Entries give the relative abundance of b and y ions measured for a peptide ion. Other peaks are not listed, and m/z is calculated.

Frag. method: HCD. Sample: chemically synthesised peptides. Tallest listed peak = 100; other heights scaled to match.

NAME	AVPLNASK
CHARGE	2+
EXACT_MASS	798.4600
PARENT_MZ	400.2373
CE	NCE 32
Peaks
[147.113, 10] <y1>
[171.113, 23] <b2>
[234.145, 15] <y2>
[305.182, 13] <y3>
[315.184, 100] <y6 2+>
[419.225, 47] <y4>
[532.309, 50] <y5>
[629.362, 81] <y6>
$$$$

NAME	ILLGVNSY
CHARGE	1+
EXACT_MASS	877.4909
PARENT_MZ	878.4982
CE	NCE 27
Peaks
[182.081, 3] <y1>
[227.175, 84] <b2>
[269.113, 18] <y2>
[340.259, 26] <b3>
[383.156, 65] <y3>
[397.281, 100] <b4>
[482.225, 15] <y4>
[496.349, 82] <b5>
[539.246, 31] <y5>
[610.392, 37] <b6>
[652.330, 84] <y6>
[697.424, 30] <b7>
[765.414, 11] <y7>
$$$$

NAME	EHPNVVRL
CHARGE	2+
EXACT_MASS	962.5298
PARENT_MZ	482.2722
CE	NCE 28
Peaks
[132.102, 4] <y1>
[267.109, 41] <b2>
[288.203, 2] <y2>
[349.221, 7] <y6 2+>
[387.271, 2] <y3>
[416.725, 7] <b7 2+>
[417.751, 6] <y7 2+>
[486.340, 2] <y4>
[600.383, 2] <y5>
[697.436, 100] <y6>
[832.442, 3] <b7>
$$$$

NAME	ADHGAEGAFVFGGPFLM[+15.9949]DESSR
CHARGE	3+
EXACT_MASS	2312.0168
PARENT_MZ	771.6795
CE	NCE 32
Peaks
[175.119, 11] <y1>
[187.071, 2] <b2>
[262.151, 8] <y2>
[324.130, 7] <b3>
[349.183, 17] <y3>
[355.149, 4] <b8 2+>
[370.648, 2] <y6 2+>
[381.152, 8] <b4>
[427.190, 4] <y7 2+>
[428.683, 10] <b9 2+>
[452.189, 15] <b5>
[478.226, 31] <y4>
[500.724, 3] <y8 2+>
[549.250, 72] <y9 2+>
[577.761, 20] <y10 2+>
[580.262, 3] <b12 2+>
[581.231, 17] <b6>
[593.253, 29] <y5>
[606.272, 4] <y11 2+>
[638.253, 14] <b7>
[657.299, 1] <b14 2+>
[679.806, 8] <y12 2+>
[709.290, 73] <b8>
[740.288, 50] <y6>
[853.372, 34] <y7>
[856.358, 100] <b9>
[955.427, 53] <b10>
[1000.440, 15] <y8>
[1097.493, 23] <y9>
[1102.495, 9] <b11>
[1154.515, 11] <y10>
[1159.517, 6] <b12>
[1211.536, 30] <y11>
[1216.538, 15] <b13>
[1358.604, 14] <y12>
[1457.673, 1] <y13>
$$$$

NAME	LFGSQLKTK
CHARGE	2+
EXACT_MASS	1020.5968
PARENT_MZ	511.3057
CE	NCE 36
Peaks
[147.113, 13] <y1>
[248.160, 21] <y2>
[261.160, 17] <b2>
[318.181, 2] <b3>
[376.255, 19] <y3>
[381.229, 4] <y7 2+>
[454.764, 18] <y8 2+>
[489.340, 12] <y4>
[533.272, 3] <b5>
[617.398, 7] <y5>
[704.430, 11] <y6>
[761.452, 100] <y7>
[908.520, 35] <y8>
$$$$

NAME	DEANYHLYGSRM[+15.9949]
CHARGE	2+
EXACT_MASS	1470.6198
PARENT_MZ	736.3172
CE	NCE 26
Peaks
[166.053, 25] <y1>
[245.077, 43] <b2>
[316.114, 20] <b3>
[322.154, 5] <y2>
[409.186, 13] <y3>
[430.157, 36] <b4>
[440.211, 23] <y7 2+>
[466.208, 55] <y4>
[521.742, 21] <y8 2+>
[578.764, 33] <y9 2+>
[593.220, 31] <b5>
[614.282, 77] <y10 2+>
[629.271, 100] <y5>
[653.794, 24] <b11 2+>
[678.804, 56] <y11 2+>
[730.279, 59] <b6>
[742.355, 75] <y6>
[843.363, 53] <b7>
[879.414, 86] <y7>
[1006.427, 24] <b8>
[1042.477, 21] <y8>
[1156.520, 10] <y9>
$$$$

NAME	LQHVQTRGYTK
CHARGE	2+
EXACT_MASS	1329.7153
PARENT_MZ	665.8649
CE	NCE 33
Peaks
[147.113, 6] <y1>
[242.150, 13] <b2>
[248.160, 7] <y2>
[379.209, 33] <b3>
[411.224, 1] <y3>
[460.757, 1] <b8 2+>
[468.245, 3] <y4>
[476.764, 2] <y8 2+>
[478.277, 8] <b4>
[542.288, 5] <b9 2+>
[545.294, 100] <y9 2+>
[592.812, 8] <b10 2+>
[606.336, 3] <b5>
[609.323, 11] <y10 2+>
[624.346, 4] <y5>
[707.383, 2] <b6>
[725.394, 10] <y6>
[853.453, 38] <y7>
[863.485, 2] <b7>
[952.521, 35] <y8>
[1083.569, 6] <b9>
[1089.580, 38] <y9>
[1184.617, 2] <b10>
$$$$

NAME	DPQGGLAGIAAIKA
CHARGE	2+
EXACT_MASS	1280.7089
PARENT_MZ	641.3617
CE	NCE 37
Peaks
[213.087, 39] <b2>
[218.150, 100] <y2>
[331.234, 20] <y3>
[341.146, 24] <b3>
[398.167, 12] <b4>
[402.271, 21] <y4>
[455.188, 21] <b5>
[473.308, 35] <y5>
[568.273, 15] <b6>
[583.848, 5] <y13 2+>
[639.310, 14] <b7>
[696.331, 21] <b8>
[714.451, 25] <y8>
[809.415, 15] <b9>
[827.535, 9] <y9>
[880.452, 11] <b10>
[884.556, 15] <y10>
[941.578, 40] <y11>
[1069.636, 8] <y12>
$$$$

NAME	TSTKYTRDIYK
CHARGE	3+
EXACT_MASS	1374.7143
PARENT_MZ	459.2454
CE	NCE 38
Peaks
[147.113, 100] <y1>
[189.087, 44] <b2>
[310.176, 47] <y2>
[398.222, 6] <y6 2+>
[423.260, 11] <y3>
[477.238, 46] <b8 2+>
[479.753, 35] <y7 2+>
[533.780, 3] <b9 2+>
[538.287, 2] <y4>
[543.801, 34] <y8 2+>
[581.293, 2] <b5>
[594.325, 19] <y9 2+>
[615.312, 3] <b10 2+>
[637.841, 17] <y10 2+>
[694.388, 6] <y5>
[795.436, 31] <y6>
[953.469, 10] <b8>
[958.499, 79] <y7>
[1066.553, 3] <b9>
[1086.594, 6] <y8>
$$$$

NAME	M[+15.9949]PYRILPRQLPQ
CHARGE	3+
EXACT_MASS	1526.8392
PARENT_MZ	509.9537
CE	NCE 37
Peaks
[147.076, 16] <y1>
[244.129, 23] <y2>
[282.634, 15] <b4 2+>
[339.176, 8] <b5 2+>
[395.718, 5] <b6 2+>
[522.295, 42] <b8 2+>
[560.851, 4] <y9 2+>
[564.260, 7] <b4>
[586.324, 100] <b9 2+>
[642.383, 4] <y10 2+>
[642.866, 90] <b10 2+>
[677.344, 12] <b5>
[690.909, 28] <y11 2+>
[738.426, 33] <y6>
[790.428, 7] <b6>
[851.510, 5] <y7>
[1120.695, 2] <y9>
$$$$